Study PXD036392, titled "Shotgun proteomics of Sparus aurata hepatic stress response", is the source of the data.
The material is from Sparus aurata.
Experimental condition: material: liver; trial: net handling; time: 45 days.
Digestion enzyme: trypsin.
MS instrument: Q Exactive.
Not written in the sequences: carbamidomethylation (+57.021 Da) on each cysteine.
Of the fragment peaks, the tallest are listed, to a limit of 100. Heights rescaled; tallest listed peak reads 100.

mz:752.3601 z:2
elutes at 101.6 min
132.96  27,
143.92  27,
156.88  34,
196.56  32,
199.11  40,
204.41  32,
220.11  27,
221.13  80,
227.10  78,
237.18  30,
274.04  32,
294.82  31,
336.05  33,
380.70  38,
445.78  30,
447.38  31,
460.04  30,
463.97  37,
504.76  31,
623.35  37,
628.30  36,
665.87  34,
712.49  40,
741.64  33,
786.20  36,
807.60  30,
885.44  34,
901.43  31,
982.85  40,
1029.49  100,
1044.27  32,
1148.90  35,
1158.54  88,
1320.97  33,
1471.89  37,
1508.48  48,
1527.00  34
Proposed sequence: TFPEGSFDVVYSR (0.90)
Chemical formula: C69H98N16O22; Calculated mass: 1502.7042 Da; Precursor mass error: +1.0 ppm; Matched intensity: 26%; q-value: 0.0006; From protein: phosphoethanolamine N-methyltransferase (pmt, A0A671VYI3); Taxon: Sparus aurata; Precursor neutral mass: 1502.706 Da; Order not fixed by the main ion series: T1-F2, G5-S6, F7-D8, V9-R13
Peak identities: 1029.49: y9, 1158.54: y10, 221.13: a2, 623.35: y5, 628.30: y11²⁺, 885.44: y7